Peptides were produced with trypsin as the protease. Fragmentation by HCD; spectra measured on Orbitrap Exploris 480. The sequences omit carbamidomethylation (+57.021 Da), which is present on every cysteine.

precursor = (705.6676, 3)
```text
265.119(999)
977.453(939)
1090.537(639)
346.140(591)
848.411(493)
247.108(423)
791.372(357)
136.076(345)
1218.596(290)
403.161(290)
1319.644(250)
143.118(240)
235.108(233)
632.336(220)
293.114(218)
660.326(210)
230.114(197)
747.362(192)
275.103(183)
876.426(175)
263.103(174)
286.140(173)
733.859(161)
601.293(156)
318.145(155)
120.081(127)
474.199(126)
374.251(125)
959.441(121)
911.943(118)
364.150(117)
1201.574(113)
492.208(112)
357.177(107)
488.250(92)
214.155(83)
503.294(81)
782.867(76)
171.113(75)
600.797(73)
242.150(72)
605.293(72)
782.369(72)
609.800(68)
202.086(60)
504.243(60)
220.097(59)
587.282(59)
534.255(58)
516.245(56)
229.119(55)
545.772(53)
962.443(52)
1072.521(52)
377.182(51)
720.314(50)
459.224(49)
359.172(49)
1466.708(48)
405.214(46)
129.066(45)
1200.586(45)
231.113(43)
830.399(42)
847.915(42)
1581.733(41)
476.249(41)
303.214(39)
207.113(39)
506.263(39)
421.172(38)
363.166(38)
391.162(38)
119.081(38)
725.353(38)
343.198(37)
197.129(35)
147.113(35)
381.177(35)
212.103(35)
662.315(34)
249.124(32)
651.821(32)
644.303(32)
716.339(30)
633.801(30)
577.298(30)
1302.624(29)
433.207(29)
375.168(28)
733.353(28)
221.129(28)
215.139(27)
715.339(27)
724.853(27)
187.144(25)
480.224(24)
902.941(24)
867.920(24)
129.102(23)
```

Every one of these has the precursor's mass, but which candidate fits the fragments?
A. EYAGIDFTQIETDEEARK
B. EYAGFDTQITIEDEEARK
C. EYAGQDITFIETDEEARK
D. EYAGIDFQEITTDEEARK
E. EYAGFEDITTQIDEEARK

Final answer: A, EYAGIDFTQIETDEEARK. Matched b and y fragment ions: 25 for A, 14 for B, 16 for C, 20 for D and 12 for E.

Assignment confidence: firm
Fragment assignments: Imm-F (120.081); int AG (129.066); y1-H2O (129.102); Imm-Y (136.076); int GI-CO (143.118); y1 (147.113); int GI (171.113); int YA-CO (207.113); int TQ-H2O (212.103); int QI-CO (214.155); int FT-CO (221.129); int ID (229.119); int TQ (230.114); int FT-H2O (231.113); int YA (235.108); int QI (242.150); int FT (249.124); int DF (263.103); a2 (265.119); b2-H2O (275.103); int GID (286.140); b2 (293.114); y2 (303.214); int TQI (343.198); b3-H2O (346.140); int AGID (357.177); int FTQ-H2O (359.172); b3 (364.150); y3 (374.251); int FTQ (377.182); b4-H2O (403.161); int YAGI (405.214); b4 (421.172); int GIDF (433.207); y8-H2O++ (480.224); int DFTQ (492.208); y4 (503.294); a5 (506.263); b5-H2O (516.245); b5 (534.255); y9++ (545.772); y10-H2O++ (600.797); y10-NH3++ (601.293); y10++ (609.800); y5 (632.336); y11++ (660.326); y12-H2O++ (724.853); y12-H2O++ isotope (725.353); y12++ (733.859); y6 (747.362); y13-H2O++ (782.369); y13-NH3++ (782.867); y13++ (791.372); y7-H2O (830.399); y14++ (847.915); y7 (848.411); y15-NH3++ (867.920); y15++ (876.426); y16-H2O++ (902.941); y16++ (911.943); y8-H2O (959.441); y8 (977.453); y9-H2O (1072.521); y9 (1090.537); y10-H2O (1200.586); y10-NH3 (1201.574); y10 (1218.596); y11-NH3 (1302.624); y11 (1319.644); y12 (1466.708); y13 (1581.733)